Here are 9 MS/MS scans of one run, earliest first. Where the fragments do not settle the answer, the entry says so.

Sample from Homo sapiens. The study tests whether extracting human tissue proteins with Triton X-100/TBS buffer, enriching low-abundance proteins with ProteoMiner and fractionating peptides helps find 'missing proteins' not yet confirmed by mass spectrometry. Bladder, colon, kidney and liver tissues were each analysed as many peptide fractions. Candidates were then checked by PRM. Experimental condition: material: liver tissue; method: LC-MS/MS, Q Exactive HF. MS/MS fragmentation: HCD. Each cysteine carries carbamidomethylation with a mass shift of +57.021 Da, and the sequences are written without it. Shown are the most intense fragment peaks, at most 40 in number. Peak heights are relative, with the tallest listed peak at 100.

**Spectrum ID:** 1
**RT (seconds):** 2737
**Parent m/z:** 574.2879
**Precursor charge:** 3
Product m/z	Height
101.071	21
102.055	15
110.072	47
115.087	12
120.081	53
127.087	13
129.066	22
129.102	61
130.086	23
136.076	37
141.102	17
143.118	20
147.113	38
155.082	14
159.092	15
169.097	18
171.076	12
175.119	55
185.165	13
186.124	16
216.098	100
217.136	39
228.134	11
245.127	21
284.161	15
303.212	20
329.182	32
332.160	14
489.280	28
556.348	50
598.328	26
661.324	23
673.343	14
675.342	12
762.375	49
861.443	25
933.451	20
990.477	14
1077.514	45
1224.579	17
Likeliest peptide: TNLAPFSEVSADGEKR [very high, 99%]
Peak assignments: 175.119 (y1) | 303.212 (y2) | 489.280 (y4) | 675.342 (y6) | 762.375 (y7) | 861.443 (y8) | 990.477 (y9) | 1077.514 (y10) | 1224.579 (y11) | 661.324 (y12^2) | 216.098 (b2) | 329.182 (b3) | 141.102 (internal-AP-28) | 169.097 (internal-AP) | 217.136 (internal-PF-28) | 228.134 (internal-NL) | 245.127 (internal-PF) | 332.160 (internal-PFS) | 102.055 (immonium E) | 120.081 (immonium F)

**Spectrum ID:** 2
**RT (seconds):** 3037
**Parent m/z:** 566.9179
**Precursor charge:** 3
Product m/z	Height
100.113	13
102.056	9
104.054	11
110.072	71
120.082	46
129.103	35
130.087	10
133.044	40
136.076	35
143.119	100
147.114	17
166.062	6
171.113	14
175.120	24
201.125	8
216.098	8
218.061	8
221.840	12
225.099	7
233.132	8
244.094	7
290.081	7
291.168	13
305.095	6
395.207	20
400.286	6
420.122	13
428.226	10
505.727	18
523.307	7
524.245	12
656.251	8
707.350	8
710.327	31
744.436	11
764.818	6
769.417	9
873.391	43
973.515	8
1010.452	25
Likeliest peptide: GICGSDVHYWEYGR [very high, 99%]
Peak assignments: 175.120 (y1) | 395.207 (y3) | 524.245 (y4) | 710.327 (y5) | 873.391 (y6) | 1010.452 (y7) | 505.727 (y7^2) | 764.818 (y12^2) | 171.113 (b2) | 143.119 (a2) | 218.061 (internal-CG) | 305.095 (internal-CGS) | 420.122 (internal-CGSD) | 102.056 (immonium E) | 110.072 (immonium H) | 133.044 (immonium C(cam)) | 136.076 (immonium Y)

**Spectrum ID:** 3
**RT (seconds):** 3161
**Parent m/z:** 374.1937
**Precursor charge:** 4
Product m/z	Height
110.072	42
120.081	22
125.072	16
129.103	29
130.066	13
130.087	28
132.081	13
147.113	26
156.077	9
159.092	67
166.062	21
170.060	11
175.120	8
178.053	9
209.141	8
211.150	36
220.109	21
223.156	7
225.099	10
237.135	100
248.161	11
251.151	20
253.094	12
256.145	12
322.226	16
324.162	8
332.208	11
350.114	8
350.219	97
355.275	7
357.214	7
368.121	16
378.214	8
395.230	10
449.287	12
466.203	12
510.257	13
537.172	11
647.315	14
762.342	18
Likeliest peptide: VHLVPWN[+0.9840]HDFTK [very high, 99%]
Peak assignments: 147.113 (y1) | 248.161 (y2) | 395.230 (y3) | 510.257 (y4) | 647.315 (y5) | 324.162 (y5^2) | 762.342 (y6) | 237.135 (b2) | 350.219 (b3) | 449.287 (b4) | 129.103 (y1-18) | 130.087 (y1-17) | 466.203 (y7-17^2) | 332.208 (b3-18) | 209.141 (a2) | 322.226 (a3) | 223.156 (internal-HL-28) | 225.099 (internal-N[+0.9840]H-28) | 251.151 (internal-HL) | 253.094 (internal-N[+0.9840]H) | 368.121 (internal-N[+0.9840]HD) | 110.072 (immonium H) | 120.081 (immonium F) | 159.092 (immonium W)

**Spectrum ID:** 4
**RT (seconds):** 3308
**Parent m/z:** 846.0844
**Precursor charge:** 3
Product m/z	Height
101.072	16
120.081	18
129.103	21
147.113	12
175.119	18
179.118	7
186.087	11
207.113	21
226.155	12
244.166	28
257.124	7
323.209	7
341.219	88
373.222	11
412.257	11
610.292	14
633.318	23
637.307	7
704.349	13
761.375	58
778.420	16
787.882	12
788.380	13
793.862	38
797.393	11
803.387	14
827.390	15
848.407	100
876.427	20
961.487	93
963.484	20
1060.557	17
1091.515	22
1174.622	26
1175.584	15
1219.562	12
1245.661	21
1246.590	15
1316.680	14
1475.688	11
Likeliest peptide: FRELSENSQQAANVLSGACGLQR via the M+1 peak [high, 90%]
Peak assignments: 175.119 (y1) | 633.318 (y5) | 704.349 (y6) | 761.375 (y7) | 848.407 (y8) | 961.487 (y9) | 1060.557 (y10) | 1174.622 (y11) | 1245.661 (y12) | 1316.680 (y13) | 876.427 (b7) | 1091.515 (b9) | 1219.562 (b10) | 610.292 (b10^2) | 1475.688 (b13) | 787.882 (b14^2) | 186.087 (internal-AN) | 257.124 (internal-QQ) | 101.072 (immonium Q) | 120.081 (immonium F) | 788.380 (b14^2 13C)

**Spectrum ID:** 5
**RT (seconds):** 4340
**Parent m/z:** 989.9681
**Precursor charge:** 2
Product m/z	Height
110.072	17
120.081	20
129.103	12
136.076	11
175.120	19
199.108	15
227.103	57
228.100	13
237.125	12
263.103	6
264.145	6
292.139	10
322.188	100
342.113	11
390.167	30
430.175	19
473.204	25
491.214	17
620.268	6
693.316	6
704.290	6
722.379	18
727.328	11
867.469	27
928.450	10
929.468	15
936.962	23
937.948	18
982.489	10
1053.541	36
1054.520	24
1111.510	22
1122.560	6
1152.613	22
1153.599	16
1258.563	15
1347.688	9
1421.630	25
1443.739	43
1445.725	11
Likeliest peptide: [+42.0106]-MGSM[+15.9949]APGHVADFLVADFR [low, 45%] or [+42.0106]-M[+15.9949]GSMAPGHVADFLVADFR [low, 40%]
These differ only in where the modification sits.
Peak assignments (top candidate): 175.120 (y1) | 322.188 (y2) | 867.469 (y7) | 982.489 (y8) | 1053.541 (y9) | 1152.613 (y10) | 1443.739 (y13) | 722.379 (y13^2) | 727.328 (b14-18^2) | 263.103 (internal-DF) | 292.139 (internal-PGH) | 110.072 (immonium H) | 120.081 (immonium F)

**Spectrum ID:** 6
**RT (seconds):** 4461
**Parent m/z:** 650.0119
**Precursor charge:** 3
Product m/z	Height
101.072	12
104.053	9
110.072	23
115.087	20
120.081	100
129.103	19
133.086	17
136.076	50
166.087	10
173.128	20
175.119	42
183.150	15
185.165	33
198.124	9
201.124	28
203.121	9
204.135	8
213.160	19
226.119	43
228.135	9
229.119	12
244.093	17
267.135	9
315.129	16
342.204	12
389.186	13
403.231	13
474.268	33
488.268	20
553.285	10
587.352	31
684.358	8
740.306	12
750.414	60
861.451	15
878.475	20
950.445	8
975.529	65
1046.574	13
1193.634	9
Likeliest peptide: LVEVNEAFAPQYLAVER [very high, 99%]
Peak assignments: 175.119 (y1) | 403.231 (y3) | 474.268 (y4) | 587.352 (y5) | 750.414 (y6) | 878.475 (y7) | 975.529 (y8) | 488.268 (y8^2) | 1046.574 (y9) | 1193.634 (y10) | 213.160 (b2) | 342.204 (b3) | 684.358 (b6) | 861.451 (y7-17) | 185.165 (a2) | 198.124 (internal-PQ-28) | 201.124 (internal-VE-28) | 226.119 (internal-PQ) | 229.119 (internal-VE) | 244.093 (internal-NE) | 315.129 (internal-NEA) | 389.186 (internal-PQY) | 101.072 (immonium Q) | 120.081 (immonium F) | 136.076 (immonium Y)

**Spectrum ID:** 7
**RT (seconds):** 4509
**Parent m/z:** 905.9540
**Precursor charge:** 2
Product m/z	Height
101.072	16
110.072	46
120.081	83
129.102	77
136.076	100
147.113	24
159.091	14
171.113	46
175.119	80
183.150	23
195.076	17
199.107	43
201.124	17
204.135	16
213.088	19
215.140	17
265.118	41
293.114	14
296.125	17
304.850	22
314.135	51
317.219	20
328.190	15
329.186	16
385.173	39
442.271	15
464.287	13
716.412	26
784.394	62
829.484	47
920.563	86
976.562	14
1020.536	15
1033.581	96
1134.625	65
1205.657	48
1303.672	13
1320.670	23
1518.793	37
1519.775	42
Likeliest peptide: YEPTDATGFININSLR [very high, 99%]
Peak assignments: 175.119 (y1) | 716.412 (y6) | 829.484 (y7) | 976.562 (y8) | 1033.581 (y9) | 1134.625 (y10) | 1205.657 (y11) | 1320.670 (y12) | 1518.793 (y14) | 293.114 (b2) | 1303.672 (y12-17) | 265.118 (a2) | 171.113 (internal-PT-28) | 199.107 (internal-PT) | 201.124 (internal-SL) | 296.125 (internal-PTD-18) | 314.135 (internal-PTD) | 385.173 (internal-PTDA) | 120.081 (immonium F) | 136.076 (immonium Y)

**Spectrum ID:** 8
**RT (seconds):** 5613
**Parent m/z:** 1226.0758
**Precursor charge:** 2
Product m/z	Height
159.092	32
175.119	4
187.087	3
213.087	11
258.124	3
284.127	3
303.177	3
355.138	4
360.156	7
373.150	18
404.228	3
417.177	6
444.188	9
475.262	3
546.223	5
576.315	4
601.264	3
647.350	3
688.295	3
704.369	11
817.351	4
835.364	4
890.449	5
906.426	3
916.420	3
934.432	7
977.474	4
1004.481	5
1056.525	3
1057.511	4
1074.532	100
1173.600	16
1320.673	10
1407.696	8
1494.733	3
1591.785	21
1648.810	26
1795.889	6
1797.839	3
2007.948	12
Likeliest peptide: ADWAPDFGPSSFVPSWGATATGAR [very high, 99%]
Peak assignments: 175.119 (y1) | 303.177 (y3) | 404.228 (y4) | 475.262 (y5) | 576.315 (y6) | 647.350 (y7) | 704.369 (y8) | 890.449 (y9) | 977.474 (y10) | 1074.532 (y11) | 1173.600 (y12) | 1320.673 (y13) | 1407.696 (y14) | 1494.733 (y15) | 1591.785 (y16) | 1648.810 (y17) | 1795.889 (y18) | 2007.948 (y20) | 1004.481 (y20^2) | 373.150 (b3) | 444.188 (b4) | 1056.525 (y11-18) | 1057.511 (y11-17) | 355.138 (b3-18) | 213.087 (internal-PD) | 258.124 (internal-WA) | 284.127 (internal-APD) | 360.156 (internal-PDF) | 417.177 (internal-PDFG) | 601.264 (internal-PDFGPS) | 159.092 (immonium W)

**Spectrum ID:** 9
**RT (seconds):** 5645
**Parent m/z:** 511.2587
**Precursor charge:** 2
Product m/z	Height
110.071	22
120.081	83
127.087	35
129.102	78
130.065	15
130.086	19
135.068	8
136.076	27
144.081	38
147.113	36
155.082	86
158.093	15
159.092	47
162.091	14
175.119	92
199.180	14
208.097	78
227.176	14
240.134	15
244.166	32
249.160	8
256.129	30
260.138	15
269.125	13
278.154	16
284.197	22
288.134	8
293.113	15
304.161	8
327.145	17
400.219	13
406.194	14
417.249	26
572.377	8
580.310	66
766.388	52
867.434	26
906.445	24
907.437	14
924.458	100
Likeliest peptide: PGTWYLER [very high, 99%]
Peak assignments: 175.119 (y1) | 304.161 (y2) | 417.249 (y3) | 580.310 (y4) | 766.388 (y5) | 867.434 (y6) | 924.458 (y7) | 155.082 (b2) | 256.129 (b3) | 158.093 (y1-17) | 400.219 (y3-17) | 906.445 (y7-18) | 907.437 (y7-17) | 127.087 (a2) | 260.138 (internal-TW-28) | 288.134 (internal-TW) | 406.194 (internal-YLE) | 136.076 (immonium Y) | 159.092 (immonium W)